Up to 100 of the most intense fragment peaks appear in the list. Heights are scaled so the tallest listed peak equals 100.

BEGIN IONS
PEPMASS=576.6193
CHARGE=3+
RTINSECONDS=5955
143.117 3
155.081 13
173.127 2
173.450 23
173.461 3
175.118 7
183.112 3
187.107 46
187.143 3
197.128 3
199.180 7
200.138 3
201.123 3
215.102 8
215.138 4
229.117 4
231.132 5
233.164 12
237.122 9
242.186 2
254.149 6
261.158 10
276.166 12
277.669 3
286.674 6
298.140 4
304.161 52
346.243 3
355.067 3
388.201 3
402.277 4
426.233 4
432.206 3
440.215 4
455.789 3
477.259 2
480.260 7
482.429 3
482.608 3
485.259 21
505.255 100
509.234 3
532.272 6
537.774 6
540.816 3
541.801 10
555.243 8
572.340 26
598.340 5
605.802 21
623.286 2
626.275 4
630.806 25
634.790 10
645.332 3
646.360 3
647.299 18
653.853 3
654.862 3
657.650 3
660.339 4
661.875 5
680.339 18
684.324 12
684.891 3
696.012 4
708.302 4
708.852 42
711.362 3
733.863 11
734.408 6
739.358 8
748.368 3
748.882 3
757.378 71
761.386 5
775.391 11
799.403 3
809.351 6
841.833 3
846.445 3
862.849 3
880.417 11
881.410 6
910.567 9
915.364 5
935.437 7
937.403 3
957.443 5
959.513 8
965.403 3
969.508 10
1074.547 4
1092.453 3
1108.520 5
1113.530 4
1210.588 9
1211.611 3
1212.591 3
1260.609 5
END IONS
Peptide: DVPGVGEDALKDLDER
Certainty: 0.99
Elemental formula: C72H118N20O29 | Share of listed intensity explained: 51% | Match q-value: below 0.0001 | Residues whose order the peaks leave open: D1-V2, G6-E7, A9-L10, L13-D14
Peak identities: 505.255: y14+++ | 757.378: y14++ | 304.161: y2 | 187.107: a2 | 708.852: y13++ | 630.806: y11++ | 647.299: y5 | 680.339: y12++ | 775.391: y6 | 959.513: y8 | 555.243: internal PGVGED | 215.102: b2 | 175.118: y1 | 480.260: y8++ | 935.437: b10-H2O | 254.149: internal VPG | 532.272: y4 | 537.774: y9++ | 1260.609: y11 | 440.215: internal PGVGE | 1074.547: y9 | 388.201: y6++ | 748.368: y14-H2O++

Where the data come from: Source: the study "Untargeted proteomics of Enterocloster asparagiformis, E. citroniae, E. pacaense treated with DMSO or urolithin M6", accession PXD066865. Sample details: material: cell lysate; treatment: vehicle (DMSO); time: 4 h. Proteins were proteolysed with trypsin. Mass spectrometer used: Orbitrap Fusion.